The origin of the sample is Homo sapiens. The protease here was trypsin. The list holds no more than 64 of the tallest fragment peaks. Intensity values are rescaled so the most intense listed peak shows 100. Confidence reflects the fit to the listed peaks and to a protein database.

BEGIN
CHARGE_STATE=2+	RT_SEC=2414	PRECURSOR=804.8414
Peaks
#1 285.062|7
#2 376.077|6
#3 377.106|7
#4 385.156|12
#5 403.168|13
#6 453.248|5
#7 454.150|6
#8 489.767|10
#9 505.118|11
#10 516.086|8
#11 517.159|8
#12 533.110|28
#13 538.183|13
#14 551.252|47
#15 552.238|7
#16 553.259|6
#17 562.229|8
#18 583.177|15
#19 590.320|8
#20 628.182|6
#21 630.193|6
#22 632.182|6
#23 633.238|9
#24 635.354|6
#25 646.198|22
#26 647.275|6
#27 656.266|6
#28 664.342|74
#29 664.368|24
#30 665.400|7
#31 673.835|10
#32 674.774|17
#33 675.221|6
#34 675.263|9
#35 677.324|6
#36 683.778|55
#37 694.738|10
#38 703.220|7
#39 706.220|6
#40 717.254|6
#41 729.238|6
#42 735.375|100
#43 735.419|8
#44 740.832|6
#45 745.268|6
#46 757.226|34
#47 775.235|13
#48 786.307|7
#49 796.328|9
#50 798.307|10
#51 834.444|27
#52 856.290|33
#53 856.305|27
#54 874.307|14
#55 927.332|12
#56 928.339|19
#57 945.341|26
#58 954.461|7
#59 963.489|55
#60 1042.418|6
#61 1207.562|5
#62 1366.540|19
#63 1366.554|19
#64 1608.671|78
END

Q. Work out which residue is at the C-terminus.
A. Residue: arginine (R).

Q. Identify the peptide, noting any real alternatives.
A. {"EIC(cam)Y(ph)EVALNDFR": 0.99}

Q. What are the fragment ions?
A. 551.252 (y4), 664.342 (y5), 735.375 (y6), 834.444 (y7), 963.489 (y8), 1366.554 (y10), 683.778 (y10^2+), 403.168 (b3), 646.198 (b4), 775.235 (b5), 874.307 (b6), 945.341 (b7), 674.774 (y10-H2O^2+), 675.263 (y10-NH3^2+), 385.156 (b3-H2O), 628.182 (b4-H2O), 757.226 (b5-H2O), 856.290 (b6-H2O), 927.332 (b7-H2O), 796.328 (parent-NH3^2+), 1608.671 (parent), 533.110 (internal C(cam)Y(ph)E), 632.182 (internal C(cam)Y(ph)EV)

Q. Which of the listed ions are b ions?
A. b3, b4, b5, b6 and b7.

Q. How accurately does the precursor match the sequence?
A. Using the theoretical m/z of 804.8418, one obtains an error of -0.5 ppm.

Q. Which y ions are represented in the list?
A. y4, y5, y6, y7, y8 and y10.

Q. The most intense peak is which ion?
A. mz=735.375; ion=y6; description=the last 6 residues (ALNDFR), charge 1+